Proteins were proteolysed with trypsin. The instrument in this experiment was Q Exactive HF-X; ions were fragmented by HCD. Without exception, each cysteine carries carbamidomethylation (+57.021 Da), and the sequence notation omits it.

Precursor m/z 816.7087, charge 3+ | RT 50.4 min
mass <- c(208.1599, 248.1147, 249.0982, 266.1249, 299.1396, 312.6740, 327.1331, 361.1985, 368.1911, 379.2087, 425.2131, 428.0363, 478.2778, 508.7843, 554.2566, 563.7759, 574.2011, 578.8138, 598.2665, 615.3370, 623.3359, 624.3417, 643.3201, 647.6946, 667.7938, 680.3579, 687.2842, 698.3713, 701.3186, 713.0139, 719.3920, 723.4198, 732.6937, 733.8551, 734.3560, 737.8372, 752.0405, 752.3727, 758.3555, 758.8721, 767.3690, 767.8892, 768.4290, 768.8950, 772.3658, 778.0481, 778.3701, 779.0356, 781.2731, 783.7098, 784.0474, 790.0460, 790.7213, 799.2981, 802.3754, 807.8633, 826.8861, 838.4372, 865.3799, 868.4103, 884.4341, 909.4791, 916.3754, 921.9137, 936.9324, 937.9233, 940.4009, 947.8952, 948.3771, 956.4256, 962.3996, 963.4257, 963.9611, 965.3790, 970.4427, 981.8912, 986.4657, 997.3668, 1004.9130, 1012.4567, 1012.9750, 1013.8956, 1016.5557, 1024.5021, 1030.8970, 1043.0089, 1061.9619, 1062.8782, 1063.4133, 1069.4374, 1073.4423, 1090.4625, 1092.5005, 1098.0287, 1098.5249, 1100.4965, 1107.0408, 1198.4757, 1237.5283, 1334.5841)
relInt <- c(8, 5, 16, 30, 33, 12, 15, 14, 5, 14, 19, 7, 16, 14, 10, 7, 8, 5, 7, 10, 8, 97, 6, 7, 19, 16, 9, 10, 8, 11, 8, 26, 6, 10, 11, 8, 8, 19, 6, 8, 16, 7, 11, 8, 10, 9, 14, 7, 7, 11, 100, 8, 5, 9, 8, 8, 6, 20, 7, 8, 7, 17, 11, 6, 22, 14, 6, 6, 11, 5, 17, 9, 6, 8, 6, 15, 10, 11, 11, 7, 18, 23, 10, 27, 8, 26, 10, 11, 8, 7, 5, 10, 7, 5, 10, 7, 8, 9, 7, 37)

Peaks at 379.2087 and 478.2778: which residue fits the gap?
Gap 99.0691: valine (V), residue mass 99.0684.

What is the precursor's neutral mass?
That works out to 2447.104 Da: (m/z − 1.00728) × 3.

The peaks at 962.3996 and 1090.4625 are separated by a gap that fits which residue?
Here the gap is 128.0629, a match for glutamine (Q) with its residue mass of 128.0586.

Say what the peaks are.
{"y2 +GK[Label:2H(4)]": 208.1599, "y3 +C": 368.1911, "y4 +G": 425.2131, "y5 +E": 554.2566, "y6 +F": 701.3186, "y7 +T": 802.3754, "y8 +C": 962.3996, "y9 +Q": 1090.4625, "y10 +F": 1237.5283, "y11 +P": 1334.5841, "y11^2+": 667.7938, "y12^2+ +K[Label:2H(4)]": 733.8551, "y14^2+ +GE": 826.8861, "b2 +HQ": 266.1249, "b3 +L": 379.2087, "b4 +V": 478.2778, "b5 +H": 615.3370, "b16^2+": 1012.4567, "y9-NH3": 1073.4423, "y15-H3PO4^2+": 868.4103, "y16-H3PO4^2+": 936.9324, "y17-H3PO4^2+": 986.4657, "y18-H3PO4^2+": 1043.0089, "y19-H3PO4^2+": 1107.0408, "b2-H2O": 248.1147, "b2-NH3": 249.0982, "b3-H2O": 361.1985, "b6-H3PO4": 698.3713, "b8-H3PO4": 884.4341, "b9-H3PO4": 1016.5557, "b9-H3PO4^2+": 508.7843, "b19-H3PO4^2+": 1100.4965, "p-H3PO4^3+": 784.0474, "y12^2+ isotope": 734.3560}

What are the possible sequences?
HQLVHT[Phospho]GEK[Label:2H(4)]PFQCTFEGCGK[Label:2H(4)]
Assignment confidence: almost certain

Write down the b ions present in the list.
b2, b3, b4, b5 and b16.

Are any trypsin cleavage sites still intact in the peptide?
No missed sites.

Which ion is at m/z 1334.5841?
The signal at m/z 1334.5841 is annotated y11: the last 11 residues (PFQCTFEGCGK), charge 1+.